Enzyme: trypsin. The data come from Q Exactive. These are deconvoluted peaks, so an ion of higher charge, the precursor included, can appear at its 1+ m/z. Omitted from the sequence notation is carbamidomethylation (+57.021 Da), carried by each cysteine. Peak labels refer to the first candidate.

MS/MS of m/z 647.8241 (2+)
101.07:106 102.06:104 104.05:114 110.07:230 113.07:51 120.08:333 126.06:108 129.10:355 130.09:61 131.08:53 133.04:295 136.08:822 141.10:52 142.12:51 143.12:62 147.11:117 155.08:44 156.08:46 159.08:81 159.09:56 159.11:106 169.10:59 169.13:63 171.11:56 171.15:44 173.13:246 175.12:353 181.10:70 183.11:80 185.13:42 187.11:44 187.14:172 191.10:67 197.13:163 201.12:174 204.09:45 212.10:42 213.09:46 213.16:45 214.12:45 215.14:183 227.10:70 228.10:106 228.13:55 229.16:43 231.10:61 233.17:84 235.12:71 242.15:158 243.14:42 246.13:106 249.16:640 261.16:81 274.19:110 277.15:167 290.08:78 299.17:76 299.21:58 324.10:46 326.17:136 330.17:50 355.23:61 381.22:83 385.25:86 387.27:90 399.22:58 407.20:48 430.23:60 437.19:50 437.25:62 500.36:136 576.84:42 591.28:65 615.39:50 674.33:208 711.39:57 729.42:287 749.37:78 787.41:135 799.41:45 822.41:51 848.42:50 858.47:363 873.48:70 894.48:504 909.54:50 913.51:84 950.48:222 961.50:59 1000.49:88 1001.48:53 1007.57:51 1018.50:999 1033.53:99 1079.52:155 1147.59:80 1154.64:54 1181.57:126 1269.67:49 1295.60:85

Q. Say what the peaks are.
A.
| m/z | ion |
|---|---|
| 102.06 | E immonium |
| 133.04 | C(cam) immonium |
| 136.08 | Y immonium |
| 175.12 | y1 |
| 249.16 | a2 |
| 274.19 | y2 |
| 277.15 | b2 |
| 387.27 | y3 |
| 437.19 | b3 |
| 500.36 | y4 |
| 591.28 | y9(2+) |
| 615.39 | y5 |
| 729.42 | y6 |
| 858.47 | y7 |
| 1000.49 | y8-18 |
| 1001.48 | y8-17 |
| 1018.50 | y8 |
| 1181.57 | y9 |

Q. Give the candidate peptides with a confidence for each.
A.
  LYCENDLLVR (confidence 99%)

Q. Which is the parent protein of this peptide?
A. Perlecan-like protein (NEMVEDRAFT_v1g213715, A7SKK7), residues 221 to 230.

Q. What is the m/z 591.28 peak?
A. m/z 591.28 is labelled y9(2+), which refers to the last 9 residues (YCENDLLVR), charge 2+.

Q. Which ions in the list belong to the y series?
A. y1, y2, y3, y4, y5, y6, y7, y8 and y9.